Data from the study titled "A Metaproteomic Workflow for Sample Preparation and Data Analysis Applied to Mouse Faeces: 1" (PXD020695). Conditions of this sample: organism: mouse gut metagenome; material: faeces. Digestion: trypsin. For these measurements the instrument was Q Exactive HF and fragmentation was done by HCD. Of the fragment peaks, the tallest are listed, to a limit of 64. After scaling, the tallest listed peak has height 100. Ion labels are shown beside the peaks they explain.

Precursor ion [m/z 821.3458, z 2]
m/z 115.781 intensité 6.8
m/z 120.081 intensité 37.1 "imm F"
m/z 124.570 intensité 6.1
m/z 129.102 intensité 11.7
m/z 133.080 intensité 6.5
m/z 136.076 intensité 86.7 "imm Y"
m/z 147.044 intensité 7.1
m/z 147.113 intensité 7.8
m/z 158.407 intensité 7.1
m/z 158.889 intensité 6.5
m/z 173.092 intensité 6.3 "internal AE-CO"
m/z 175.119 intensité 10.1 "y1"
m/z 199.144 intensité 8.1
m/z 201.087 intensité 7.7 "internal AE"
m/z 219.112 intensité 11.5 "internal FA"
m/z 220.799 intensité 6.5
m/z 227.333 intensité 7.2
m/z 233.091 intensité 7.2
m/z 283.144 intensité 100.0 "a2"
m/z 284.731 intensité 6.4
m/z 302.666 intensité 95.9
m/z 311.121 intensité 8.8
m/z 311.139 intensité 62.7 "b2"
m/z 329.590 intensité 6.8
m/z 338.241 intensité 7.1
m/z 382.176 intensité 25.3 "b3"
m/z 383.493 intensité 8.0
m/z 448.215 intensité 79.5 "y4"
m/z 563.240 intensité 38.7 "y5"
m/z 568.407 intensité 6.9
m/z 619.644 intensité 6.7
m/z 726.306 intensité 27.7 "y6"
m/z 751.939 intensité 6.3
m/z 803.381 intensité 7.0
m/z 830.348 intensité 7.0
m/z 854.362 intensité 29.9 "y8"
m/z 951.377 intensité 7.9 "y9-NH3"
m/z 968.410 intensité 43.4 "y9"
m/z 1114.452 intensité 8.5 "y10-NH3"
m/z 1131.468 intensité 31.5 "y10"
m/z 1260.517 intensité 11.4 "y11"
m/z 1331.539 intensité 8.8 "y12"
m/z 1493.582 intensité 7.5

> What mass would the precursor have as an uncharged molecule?
1640.677 Da, from (m/z − 1.00728) × 2.

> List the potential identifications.
YFAEYNGAYN[Deamidated]GSER
ID confidence: secure, 99%

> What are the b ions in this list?
b2 and b3.